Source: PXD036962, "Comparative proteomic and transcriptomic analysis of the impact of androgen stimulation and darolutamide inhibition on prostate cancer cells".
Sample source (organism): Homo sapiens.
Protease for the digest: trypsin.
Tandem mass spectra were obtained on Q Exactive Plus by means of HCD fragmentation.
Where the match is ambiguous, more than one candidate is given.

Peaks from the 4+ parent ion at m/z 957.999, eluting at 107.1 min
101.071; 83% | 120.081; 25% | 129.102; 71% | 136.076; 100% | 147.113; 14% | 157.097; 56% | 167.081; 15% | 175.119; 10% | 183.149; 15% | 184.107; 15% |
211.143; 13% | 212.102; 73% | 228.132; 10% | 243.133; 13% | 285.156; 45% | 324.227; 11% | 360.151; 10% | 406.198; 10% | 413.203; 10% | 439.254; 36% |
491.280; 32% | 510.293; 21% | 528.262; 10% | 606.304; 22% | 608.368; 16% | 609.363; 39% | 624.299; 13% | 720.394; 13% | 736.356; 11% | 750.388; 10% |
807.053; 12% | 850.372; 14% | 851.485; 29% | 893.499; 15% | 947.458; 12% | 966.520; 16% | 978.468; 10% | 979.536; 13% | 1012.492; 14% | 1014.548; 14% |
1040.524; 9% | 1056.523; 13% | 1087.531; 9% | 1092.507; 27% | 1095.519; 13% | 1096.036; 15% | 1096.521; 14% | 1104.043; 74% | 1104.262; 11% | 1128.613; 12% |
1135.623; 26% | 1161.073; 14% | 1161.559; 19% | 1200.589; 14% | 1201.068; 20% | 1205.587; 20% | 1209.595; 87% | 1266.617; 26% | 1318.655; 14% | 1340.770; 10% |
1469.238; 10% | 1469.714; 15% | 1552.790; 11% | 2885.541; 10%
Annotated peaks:
- y1, 147.11
- y4, 491.28
- y5, 606.30
- y7, 850.37
- y8, 978.47
- y9, 1092.51
- y10, 1205.59
- y11, 1318.66
- y13, 1552.79
- y16²⁺, 947.46
- y19²⁺, 1104.04
- y19³⁺, 736.36
- y20²⁺, 1161.07
- y21²⁺, 1209.60
- y26³⁺, 1012.49
- b2, 157.10
- b3, 285.16
- b6, 608.37
- b9, 893.50
- b11, 1135.62
- y19-NH3²⁺, 1095.52
- y21-H2O²⁺, 1200.59
- y21-NH3²⁺, 1201.07
- a2, 129.10
- internal PL-CO, 183.15
- internal PN-CO, 184.11
- internal PL, 211.14
- internal PN, 212.10
- internal VQ, 228.13
- internal LE, 243.13
- internal PLL, 324.23
- internal LEY, 406.20
- internal PSEV, 413.20
- internal PLLD, 439.25
- internal PNPSEV, 624.30
- imm(Q), 101.07
- imm(Y), 136.08
Top hit: GVQPLLDAVLEYLPNPSEVQNYAILNKEDDSKEK
Probability: 0.99
Calculated mass: 3827.9469 Da
Matched intensity: 72%
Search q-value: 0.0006
Protein: Elongation factor G, mitochondrial (GFM1, Q96RP9)